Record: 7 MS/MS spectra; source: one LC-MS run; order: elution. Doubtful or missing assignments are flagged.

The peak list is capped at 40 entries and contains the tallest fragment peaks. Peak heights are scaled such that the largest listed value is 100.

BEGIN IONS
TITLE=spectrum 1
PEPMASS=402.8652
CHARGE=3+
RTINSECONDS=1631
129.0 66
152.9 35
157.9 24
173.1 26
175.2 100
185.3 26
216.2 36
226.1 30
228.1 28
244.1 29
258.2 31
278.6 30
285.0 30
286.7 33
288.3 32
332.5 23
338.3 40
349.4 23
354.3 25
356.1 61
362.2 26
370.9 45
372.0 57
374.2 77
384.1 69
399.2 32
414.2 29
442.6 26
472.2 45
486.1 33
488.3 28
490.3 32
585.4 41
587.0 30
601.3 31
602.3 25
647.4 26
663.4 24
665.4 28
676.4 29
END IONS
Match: none found

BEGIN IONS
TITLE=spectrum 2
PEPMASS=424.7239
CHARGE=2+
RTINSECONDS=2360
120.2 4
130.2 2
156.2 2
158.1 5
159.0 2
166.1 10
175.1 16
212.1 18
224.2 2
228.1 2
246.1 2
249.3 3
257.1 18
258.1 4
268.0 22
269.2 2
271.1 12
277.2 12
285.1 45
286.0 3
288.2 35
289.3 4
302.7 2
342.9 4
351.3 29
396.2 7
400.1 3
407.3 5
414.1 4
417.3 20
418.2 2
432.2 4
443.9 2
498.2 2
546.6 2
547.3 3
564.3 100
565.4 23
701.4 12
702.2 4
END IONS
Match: not identified

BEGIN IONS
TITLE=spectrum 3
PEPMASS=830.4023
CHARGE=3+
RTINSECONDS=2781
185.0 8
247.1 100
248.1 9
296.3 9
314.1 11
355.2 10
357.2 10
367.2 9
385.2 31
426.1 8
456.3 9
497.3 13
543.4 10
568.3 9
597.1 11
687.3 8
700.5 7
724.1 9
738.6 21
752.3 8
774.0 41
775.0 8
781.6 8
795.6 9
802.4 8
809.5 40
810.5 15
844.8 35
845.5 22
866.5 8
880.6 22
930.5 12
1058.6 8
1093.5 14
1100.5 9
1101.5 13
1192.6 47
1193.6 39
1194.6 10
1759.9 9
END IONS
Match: no peptide assigned

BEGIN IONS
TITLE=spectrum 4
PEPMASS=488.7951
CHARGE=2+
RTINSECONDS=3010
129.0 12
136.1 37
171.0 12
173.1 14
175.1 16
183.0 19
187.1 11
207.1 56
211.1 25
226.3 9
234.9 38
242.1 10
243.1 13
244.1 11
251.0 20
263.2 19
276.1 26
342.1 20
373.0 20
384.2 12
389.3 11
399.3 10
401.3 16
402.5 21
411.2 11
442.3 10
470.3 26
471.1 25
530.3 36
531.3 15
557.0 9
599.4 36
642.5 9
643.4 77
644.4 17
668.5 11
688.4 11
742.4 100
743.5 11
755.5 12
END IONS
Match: AYVLELLR
Reliability: probable
Fragment annotation: Imm-Y at 136.1; y1 at 175.1; a2 at 207.1; b2 at 234.9; y3-NH3 at 384.2; y3 at 401.3; y4 at 530.3; y4 M+1 at 531.3; y5 at 643.4; y5 M+1 at 644.4; y6 at 742.4; y6 M+1 at 743.5

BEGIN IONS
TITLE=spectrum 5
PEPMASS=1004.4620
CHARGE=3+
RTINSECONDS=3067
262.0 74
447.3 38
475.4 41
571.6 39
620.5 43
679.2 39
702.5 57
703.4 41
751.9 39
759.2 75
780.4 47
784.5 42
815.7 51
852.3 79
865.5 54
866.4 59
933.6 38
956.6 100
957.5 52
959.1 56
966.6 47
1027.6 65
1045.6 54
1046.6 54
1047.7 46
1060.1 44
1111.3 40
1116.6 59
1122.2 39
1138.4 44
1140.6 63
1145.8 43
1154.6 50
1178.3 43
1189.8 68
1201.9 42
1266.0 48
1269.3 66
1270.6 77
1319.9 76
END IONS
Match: unassigned

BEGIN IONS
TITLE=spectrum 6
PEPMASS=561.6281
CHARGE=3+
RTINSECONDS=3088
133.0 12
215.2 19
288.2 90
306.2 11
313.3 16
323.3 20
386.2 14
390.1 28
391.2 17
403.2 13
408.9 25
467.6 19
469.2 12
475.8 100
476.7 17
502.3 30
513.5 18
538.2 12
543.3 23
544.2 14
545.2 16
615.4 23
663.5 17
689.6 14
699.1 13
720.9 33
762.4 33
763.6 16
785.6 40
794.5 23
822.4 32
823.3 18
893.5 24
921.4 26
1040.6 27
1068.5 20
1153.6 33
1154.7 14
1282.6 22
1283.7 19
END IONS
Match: unknown

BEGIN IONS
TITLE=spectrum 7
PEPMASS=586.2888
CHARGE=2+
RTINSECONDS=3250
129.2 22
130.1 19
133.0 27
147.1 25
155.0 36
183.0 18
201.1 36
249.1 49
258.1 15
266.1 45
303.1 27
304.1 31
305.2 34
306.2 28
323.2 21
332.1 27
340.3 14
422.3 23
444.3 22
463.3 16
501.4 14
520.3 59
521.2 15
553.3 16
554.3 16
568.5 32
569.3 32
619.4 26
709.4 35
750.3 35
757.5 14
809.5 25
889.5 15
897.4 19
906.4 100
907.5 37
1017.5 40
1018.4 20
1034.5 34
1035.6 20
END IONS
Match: no peptide assigned

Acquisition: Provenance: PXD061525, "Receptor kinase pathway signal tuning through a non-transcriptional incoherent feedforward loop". Source organism: Arabidopsis thaliana. The sample: treatment: CLE45 peptide; material: roots; dose: 20 nM; time: 3 h treatment; extract: anti-GFP immunoprecipitate, gel lane 15-250 kDa. The digest was prepared with trypsin. For these measurements the instrument was Orbitrap Fusion. Low-resolution MS/MS; allow 0.5 m/z on fragment masses.